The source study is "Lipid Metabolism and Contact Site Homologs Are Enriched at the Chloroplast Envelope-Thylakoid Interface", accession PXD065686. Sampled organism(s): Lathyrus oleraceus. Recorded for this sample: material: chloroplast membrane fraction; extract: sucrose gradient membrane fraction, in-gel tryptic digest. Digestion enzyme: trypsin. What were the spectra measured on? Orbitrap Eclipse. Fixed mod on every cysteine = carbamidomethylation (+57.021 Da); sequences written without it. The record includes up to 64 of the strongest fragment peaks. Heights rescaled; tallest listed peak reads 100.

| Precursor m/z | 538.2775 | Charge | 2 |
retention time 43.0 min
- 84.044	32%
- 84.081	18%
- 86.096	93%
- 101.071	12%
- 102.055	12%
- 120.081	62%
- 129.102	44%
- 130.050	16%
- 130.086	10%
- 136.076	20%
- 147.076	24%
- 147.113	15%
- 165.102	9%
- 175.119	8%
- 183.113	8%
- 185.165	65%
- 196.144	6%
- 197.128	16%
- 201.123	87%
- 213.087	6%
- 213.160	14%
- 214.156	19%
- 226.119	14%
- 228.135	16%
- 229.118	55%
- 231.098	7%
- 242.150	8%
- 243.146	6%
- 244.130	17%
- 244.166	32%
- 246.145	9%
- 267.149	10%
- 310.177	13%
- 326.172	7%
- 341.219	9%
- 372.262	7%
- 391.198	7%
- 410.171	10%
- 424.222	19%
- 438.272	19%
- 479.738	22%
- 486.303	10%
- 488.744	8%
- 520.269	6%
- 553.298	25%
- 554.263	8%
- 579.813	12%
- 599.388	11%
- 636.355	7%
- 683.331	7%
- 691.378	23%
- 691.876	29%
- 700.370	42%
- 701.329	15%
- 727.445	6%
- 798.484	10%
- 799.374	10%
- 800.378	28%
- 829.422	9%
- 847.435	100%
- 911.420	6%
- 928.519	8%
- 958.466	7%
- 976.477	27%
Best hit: VEFFDKYK
ID confidence: confident
Formula: C53H74N10O14; Error: +1.7 ppm; Backbone bonds with an ion: 7 of 7; Organism: Pisum sativum; Precursor neutral mass: 1074.540 Da
Explained peaks: [(84.044, "immonium E-H2O"), (84.081, "immonium K-NH3"), (102.055, "immonium E"), (120.081, "immonium F"), (129.102, "y1-H2O"), (130.086, "y1-NH3"), (136.076, "immonium Y"), (147.113, "y1"), (201.123, "a2"), (229.118, "b2"), (244.130, "int(DK)"), (310.177, "y2"), (391.198, "int(FDK)"), (410.171, "int(FFD)"), (424.222, "y6++"), (438.272, "y3"), (479.738, "y7-H2O++"), (488.744, "y7++"), (553.298, "y4"), (554.263, "int(FDKY)"), (700.370, "y5"), (829.422, "y6-H2O"), (847.435, "y6"), (958.466, "y7-H2O"), (976.477, "y7")]
Probable co-eluting peptide: IVQLTEEAQLNKPK (3+, m/z 537.64): b2 213.160, y2 244.166, b3 341.219, y3 372.262, y4 486.303, y5 599.388, y6 727.445, y7 798.484